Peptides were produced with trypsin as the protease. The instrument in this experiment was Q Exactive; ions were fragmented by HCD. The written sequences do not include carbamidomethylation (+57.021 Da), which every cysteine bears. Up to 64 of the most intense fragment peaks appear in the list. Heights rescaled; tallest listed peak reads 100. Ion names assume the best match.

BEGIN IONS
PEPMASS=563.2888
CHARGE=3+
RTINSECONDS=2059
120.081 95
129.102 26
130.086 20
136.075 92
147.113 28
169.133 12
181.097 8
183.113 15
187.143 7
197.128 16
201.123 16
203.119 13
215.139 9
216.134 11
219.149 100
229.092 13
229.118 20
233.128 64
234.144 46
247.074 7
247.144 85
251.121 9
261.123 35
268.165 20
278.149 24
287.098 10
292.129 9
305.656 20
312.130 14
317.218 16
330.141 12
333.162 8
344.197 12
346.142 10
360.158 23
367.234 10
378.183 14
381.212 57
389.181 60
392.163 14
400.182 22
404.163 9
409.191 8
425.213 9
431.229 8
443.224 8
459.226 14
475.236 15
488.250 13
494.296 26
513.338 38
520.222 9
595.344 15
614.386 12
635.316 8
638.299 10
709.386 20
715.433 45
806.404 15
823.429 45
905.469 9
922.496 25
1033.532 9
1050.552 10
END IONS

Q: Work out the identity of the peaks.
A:
- y1 +K, 147.113
- y2 +S, 234.144
- y3 +F, 381.212
- y4 +L, 494.296
- y5 +T, 595.344
- y6 +N, 709.386
- y7 +N, 823.429
- y8 +V, 922.496
- y9 +Q, 1050.552
- b2 +VF, 247.144
- b3 +M, 378.183
- b4 +P, 475.236
- b5 +Y, 638.299
- y1-H2O, 129.102
- y1-NH3, 130.086
- y2-H2O, 216.134
- y7-NH3, 806.404
- y8-NH3, 905.469
- y9-NH3, 1033.532
- a2, 219.149
- internal-TL-CO, 187.143
- internal-TL-H2O, 197.128
- internal-TL, 215.139
- internal-NN, 229.092
- internal-PY-CO, 233.128
- internal-PY, 261.123
- internal-YQ, 292.129
- internal-NNT-H2O, 312.130
- internal-NNT, 330.141
- internal-PYQ, 389.181
- internal-MPY, 392.163
- internal-NNTL, 443.224
- internal-PYQV, 488.250
- internal-MPYQ, 520.222
- imm(F), 120.081
- imm(Y), 136.075

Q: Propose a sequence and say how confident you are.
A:
1. VFMPYQVNNTLFSK (confidence 0.99)

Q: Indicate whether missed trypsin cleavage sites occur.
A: There are none.

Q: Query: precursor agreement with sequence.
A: The mass error is +0.4 ppm, as the calculated m/z is 563.2886.

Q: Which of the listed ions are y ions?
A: y1, y2, y3, y4, y5, y6, y7, y8 and y9.

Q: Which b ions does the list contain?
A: b2, b3, b4 and b5.